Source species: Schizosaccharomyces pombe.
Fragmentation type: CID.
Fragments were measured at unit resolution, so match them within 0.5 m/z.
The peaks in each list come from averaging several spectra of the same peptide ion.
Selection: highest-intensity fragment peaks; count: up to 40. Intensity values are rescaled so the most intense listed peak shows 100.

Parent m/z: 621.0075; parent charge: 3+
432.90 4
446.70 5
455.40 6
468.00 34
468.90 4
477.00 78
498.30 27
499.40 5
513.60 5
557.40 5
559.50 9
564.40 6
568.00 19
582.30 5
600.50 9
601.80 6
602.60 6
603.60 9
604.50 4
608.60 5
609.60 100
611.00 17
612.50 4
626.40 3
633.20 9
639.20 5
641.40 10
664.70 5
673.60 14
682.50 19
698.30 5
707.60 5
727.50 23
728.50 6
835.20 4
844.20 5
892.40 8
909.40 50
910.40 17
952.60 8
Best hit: GIGHYLGPNPQTQPILR [0.90]
Modifications: none | Molecular formula: C84H133N25O23 | Monoisotopic mass: 1860.0006 Da | Matched intensity: 79% | Order not shown by the fragments: G1-L6, P8-N9, P10-Q11, P14-L16
Fragment ions:
498.30,y4+
626.40,y5+ +Q
727.50,y6+ +T
952.60,y8+ +PQ
477.00,y8++
582.30,y10++ +PN
611.00,y11++ +G
641.40,b6+
698.30,b7+ +G
909.40,b9+ +PN
455.40,b9++
568.00,b11++ +PQ
682.50,b13++ +TQ
844.20,b16++ +PIL
468.00,y8-H2O++
609.60,b12-H2O++
673.60,b13-H2O++
499.40,y4+ isotope
728.50,y6+ isotope
910.40,b9+ isotope